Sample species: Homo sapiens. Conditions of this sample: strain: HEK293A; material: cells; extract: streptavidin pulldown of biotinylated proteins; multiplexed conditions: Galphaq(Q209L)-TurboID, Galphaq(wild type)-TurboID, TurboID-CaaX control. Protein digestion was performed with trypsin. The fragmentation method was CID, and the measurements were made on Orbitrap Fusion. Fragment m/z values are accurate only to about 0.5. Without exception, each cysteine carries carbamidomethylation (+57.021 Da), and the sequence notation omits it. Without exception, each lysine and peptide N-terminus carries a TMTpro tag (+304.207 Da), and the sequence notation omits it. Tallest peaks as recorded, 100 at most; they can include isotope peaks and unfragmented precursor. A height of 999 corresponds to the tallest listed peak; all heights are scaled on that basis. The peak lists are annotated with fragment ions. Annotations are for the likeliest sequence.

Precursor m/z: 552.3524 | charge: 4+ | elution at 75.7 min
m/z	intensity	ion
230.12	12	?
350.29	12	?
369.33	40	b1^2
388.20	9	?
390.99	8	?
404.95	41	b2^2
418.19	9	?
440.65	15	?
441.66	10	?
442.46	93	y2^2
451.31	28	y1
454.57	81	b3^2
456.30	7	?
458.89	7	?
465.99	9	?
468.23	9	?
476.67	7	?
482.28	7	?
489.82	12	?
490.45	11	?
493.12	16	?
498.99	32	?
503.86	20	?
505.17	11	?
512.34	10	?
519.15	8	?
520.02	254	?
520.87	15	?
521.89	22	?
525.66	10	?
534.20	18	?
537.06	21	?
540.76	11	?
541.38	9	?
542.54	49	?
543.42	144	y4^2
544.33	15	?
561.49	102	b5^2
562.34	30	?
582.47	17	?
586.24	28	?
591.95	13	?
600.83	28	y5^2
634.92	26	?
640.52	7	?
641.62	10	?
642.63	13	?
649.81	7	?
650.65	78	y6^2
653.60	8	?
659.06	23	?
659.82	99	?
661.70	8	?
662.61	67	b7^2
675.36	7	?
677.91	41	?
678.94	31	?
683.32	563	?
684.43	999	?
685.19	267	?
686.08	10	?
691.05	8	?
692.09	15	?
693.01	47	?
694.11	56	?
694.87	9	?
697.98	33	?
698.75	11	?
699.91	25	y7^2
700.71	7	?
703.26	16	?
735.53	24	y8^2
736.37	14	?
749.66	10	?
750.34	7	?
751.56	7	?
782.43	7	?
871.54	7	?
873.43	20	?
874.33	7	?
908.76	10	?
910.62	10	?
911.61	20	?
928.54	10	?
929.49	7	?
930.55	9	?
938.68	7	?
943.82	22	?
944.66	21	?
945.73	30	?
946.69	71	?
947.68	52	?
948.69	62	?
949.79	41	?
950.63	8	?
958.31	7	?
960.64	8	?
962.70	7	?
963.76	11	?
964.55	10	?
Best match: KAVVDSDKK
Match confidence: almost certain, 99%
Other candidates: none close
Formula: C74[13C]28H176N16[15N]8O27; Calculated monoisotopic mass: 2205.3839 Da; Precursor error: -1.5 ppm; Intensity explained: 17%; Backbone bonds with an ion: 7 of 8; Organism: Homo sapiens; Neutral mass: 2205.380 Da; Order taken from the database: S6-D7